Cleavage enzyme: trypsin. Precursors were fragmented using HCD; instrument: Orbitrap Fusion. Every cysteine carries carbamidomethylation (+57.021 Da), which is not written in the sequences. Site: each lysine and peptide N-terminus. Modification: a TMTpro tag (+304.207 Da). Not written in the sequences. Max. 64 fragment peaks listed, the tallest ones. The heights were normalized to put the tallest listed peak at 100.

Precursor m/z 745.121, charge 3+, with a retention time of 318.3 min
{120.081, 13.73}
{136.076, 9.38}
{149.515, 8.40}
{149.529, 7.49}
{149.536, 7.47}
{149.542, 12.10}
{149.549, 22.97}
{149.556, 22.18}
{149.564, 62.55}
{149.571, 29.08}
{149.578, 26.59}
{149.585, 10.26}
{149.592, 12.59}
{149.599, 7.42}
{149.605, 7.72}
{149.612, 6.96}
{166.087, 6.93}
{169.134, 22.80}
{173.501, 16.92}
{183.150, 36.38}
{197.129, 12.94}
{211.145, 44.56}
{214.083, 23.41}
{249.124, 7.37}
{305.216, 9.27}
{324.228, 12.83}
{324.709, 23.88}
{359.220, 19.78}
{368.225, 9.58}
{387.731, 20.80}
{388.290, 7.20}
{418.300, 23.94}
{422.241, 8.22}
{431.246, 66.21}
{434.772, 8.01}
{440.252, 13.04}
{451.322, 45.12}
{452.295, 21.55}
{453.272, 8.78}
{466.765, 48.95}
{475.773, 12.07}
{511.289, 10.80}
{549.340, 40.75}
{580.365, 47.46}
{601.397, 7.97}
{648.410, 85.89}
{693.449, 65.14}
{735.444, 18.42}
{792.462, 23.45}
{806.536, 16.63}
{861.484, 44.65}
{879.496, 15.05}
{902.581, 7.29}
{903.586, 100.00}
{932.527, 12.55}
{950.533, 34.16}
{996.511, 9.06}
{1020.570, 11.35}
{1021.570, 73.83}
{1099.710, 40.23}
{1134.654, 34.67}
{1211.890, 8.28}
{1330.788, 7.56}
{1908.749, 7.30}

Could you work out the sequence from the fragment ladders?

With m/z 745.121 and charge 3+, the precursor has a neutral mass of 2232.341 Da.

y ladder, starting at 19.018 for water plus a proton, read from the C-terminus:
y1 451.322: +432.304 = K(+304.21)
y2 580.365: +129.043 = E
y3 693.449: +113.084 = L/I
y4 806.536: +113.087 = L/I
y5 903.586: +97.050 = P
y7 1099.710: +196.124 = a gap that may be P + V (this step gives no order)
Gap from the last y ion to MH+: 1133.64 = a gap, not read here

Start at 1.007 (a proton) and follow the b series from the N-terminus:
b1 418.300: +417.293 = L/I with the terminal +304.21
b2 549.340: +131.040 = M
b3 648.410: +99.070 = V
b4 735.444: +87.034 = S
b5 792.462: +57.018 = G
b6 879.496: +87.034 = S
b7 950.533: +71.037 = A
b8 1021.570: +71.037 = A
b9 1134.654: +113.084 = L/I
b11 1330.788: +196.134 = a gap that may be P + V (this step gives no order)

The steps fix LMVSGSAAL[196.134 Da]PLLEK, where a mass stands for residues that they leave open. L stands for leucine or isoleucine, which have the same mass.

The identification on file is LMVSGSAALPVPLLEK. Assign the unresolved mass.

PV weighs 196.121, for the gap of 196.134.
Total: 2232.341 Da calculated, 2232.341 Da from the precursor.

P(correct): 0.99
What each peak is: y5 = 903.586; b3 = 648.410; b8 = 1021.570; y3 = 693.449; y2 = 580.365; y1 = 451.322; b6-18 = 861.484; int(LP) = 211.145; b2 = 549.340; y7 = 1099.710; int(LP-28) = 183.150; b9 = 1134.654; b7 = 950.533; b1 = 418.300; b5 = 792.462; int(PV-28) = 169.134; y5^2 = 452.295; b4 = 735.444; y4 = 806.536; b6 = 879.496; int(PV) = 197.129; int(PLL) = 324.228; b7-18 = 932.527; whole tag = 305.216; int(PLLE) = 453.272; b11 = 1330.788